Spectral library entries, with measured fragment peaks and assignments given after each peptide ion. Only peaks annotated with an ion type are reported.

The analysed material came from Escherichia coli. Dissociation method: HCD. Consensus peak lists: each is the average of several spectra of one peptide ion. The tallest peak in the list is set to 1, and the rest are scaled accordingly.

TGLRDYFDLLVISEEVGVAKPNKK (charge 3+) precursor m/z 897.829
    200.141;0.12 "internal AK"
    201.125;0.14 "internal IS"
    212.104;0.13 "internal PN"
    217.084;0.12 "internal SE"
    346.128;0.15 "internal SEE"
    484.731;0.21 "b8^2+"
    486.307;0.68 "y4"
    541.273;0.64 "b9^2+"
    597.816;0.61 "b10^2+"
    614.405;0.20 "y5"
    643.365;0.16 "y12^2+"
    647.351;0.37 "b11^2+"
    685.441;0.41 "y6"
    841.536;0.82 "y8"
    876.461;0.17 "b15^2+"
    940.607;0.36 "y9"
    968.456;0.54 "b8"
    1069.644;0.27 "y10"
    1081.540;0.88 "b9"
    1194.627;1.00 "b10"
    1198.683;0.26 "y11"
    1285.721;0.72 "y12"
    1293.692;0.92 "b11"
    1398.805;0.38 "y13"
    1406.769;0.27 "b12"
    1497.870;0.14 "y14"
Est. probability: 0.99